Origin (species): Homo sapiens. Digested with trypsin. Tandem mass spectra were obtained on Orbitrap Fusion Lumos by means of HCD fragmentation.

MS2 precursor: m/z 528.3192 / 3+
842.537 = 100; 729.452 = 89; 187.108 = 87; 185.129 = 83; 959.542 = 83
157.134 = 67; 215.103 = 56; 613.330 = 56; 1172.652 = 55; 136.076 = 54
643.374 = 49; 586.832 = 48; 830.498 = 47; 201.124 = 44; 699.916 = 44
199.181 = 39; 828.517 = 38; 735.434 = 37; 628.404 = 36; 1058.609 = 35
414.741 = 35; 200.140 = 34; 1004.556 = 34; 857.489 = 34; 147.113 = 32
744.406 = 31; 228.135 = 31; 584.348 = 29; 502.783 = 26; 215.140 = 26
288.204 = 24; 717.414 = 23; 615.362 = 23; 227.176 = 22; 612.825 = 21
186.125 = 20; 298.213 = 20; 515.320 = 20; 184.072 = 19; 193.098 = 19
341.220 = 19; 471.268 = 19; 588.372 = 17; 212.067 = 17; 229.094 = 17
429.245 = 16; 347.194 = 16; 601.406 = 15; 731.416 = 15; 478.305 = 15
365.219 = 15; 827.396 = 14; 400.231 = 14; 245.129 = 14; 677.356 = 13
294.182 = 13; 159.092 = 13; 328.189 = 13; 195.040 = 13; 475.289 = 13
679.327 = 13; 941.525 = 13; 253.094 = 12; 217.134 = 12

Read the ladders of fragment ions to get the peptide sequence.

Neutral mass 1581.936 Da (precursor m/z 528.3192, 3+).

y ladder from the C-terminus, baseline water + proton = 19.018:
y1 147.113: +128.095 = K
y3 347.194: +200.081 = a gap that may be A + E (this step gives no order)
y4 475.289: +128.095 = K
y5 588.372: +113.083 = L/I
y6 717.414: +129.042 = E
y7 830.498: +113.084 = L/I
y8 959.542: +129.044 = E
y9 1058.609: +99.067 = V
y10 1172.652: +114.043 = N
From: last y ion; to: whole peptide (MH+); difference: 410.29 = a stretch that the mass alone does not identify

The b ladder begins at 1.007 (a proton) and is read from the N-terminus:
b2 185.129: +184.122 = a gap that may be A + L/I (this step gives no order)
b3 298.213: +113.084 = L/I

Given the precursor mass, the b ion at 298.213 and the y ion at 1172.652 break bonds that are 113.09 apart: L/I

Putting the steps together: [184.122]LLNVELELK[200.081]K. This is not a full sequence. Mass does not tell L from I, so L stands for either.

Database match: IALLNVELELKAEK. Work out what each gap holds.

184.122 Da is IA, whose residues add up to 184.121.
200.081 Da is AE, whose residues add up to 200.080.
Whole peptide: calculated 1581.934 Da, measured 1581.936.

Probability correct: 0.99
Assigned peaks: 147.11 y1 | 157.13 a2 | 185.13 b2 | 298.21 b3 | 341.22 internal LLN | 347.19 y3 | 471.27 y8-H2O++ | 475.29 y4 | 586.83 y10++ | 588.37 y5 | 643.37 y11++ | 699.92 y12++ | 717.41 y6 | 735.43 y13++ | 830.50 y7 | 941.53 y8-H2O | 959.54 y8 | 1058.61 y9 | 1172.65 y10